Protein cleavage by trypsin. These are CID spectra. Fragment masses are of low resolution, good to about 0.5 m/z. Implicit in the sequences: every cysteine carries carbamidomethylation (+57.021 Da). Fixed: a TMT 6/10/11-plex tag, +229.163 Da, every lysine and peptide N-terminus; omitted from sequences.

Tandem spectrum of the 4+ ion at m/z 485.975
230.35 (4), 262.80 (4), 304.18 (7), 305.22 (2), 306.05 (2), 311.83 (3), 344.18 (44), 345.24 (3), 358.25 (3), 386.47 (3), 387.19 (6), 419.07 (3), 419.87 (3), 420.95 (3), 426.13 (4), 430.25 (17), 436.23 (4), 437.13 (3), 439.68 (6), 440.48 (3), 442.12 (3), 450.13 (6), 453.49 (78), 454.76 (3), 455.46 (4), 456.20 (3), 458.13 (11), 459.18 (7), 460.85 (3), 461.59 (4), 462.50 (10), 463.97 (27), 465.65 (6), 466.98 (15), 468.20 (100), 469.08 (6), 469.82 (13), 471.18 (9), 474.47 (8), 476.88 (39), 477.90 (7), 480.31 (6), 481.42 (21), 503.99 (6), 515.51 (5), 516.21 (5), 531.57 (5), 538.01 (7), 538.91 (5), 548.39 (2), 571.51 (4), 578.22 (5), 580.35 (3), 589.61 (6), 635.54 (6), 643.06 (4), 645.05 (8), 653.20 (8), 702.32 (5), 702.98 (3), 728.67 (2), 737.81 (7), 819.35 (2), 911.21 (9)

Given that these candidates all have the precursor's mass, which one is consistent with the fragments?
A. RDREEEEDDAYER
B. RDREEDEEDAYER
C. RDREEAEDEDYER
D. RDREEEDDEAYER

B = RDREEDEEDAYER. Count of matched b and y ions: 17 for A, 23 for B, 13 for C and 16 for D.

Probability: 0.99
Fragment assignments: 344.18 = b6+++ | 481.42 = p-H2O++++ | 430.25 = b8+++ | 466.98 = y3+ | 458.13 = b5++ | 911.21 = y7+ | 645.05 = b8++ | 653.20 = y5+ | 538.01 = y4+